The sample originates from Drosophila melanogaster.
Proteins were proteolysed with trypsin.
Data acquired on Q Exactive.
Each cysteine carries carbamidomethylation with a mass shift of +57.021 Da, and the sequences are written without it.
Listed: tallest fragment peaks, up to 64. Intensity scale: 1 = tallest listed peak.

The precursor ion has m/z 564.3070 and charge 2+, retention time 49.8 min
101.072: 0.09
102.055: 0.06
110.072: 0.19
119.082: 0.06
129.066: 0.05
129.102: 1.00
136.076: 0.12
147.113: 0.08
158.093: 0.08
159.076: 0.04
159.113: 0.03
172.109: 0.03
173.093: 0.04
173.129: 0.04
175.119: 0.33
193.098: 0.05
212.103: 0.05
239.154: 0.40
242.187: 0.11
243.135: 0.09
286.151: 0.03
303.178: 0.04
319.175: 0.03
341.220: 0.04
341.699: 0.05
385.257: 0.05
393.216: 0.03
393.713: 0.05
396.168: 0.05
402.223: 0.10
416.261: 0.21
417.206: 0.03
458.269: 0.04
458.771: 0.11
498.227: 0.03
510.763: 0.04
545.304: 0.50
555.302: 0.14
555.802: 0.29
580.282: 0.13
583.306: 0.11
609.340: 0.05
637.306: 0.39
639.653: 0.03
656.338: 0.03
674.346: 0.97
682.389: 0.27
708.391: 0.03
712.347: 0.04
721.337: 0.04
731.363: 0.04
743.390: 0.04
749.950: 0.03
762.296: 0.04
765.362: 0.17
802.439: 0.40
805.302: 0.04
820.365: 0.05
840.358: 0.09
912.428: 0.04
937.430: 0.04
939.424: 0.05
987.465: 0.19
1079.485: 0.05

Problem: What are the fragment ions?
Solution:
175.12  y1 +R
303.18  y2 +Q
416.26  y3 +L
545.30  y4 +E
674.35  y5 +E
802.44  y6 +K
458.27  y7(2+) +L
583.31  b5
712.35  b6 +E
158.09  y1-NH3
286.15  y2-NH3
656.34  y5-H2O
393.22  y6-NH3(2+)
555.30  precursor-H2O(2+)
555.80  precursor-NH3(2+)
101.07  immonium Q
102.06  immonium E

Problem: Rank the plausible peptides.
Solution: (pyro)-QTLKEELQR
Confidence: 99%

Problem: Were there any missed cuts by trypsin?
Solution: 1 missed: after K4.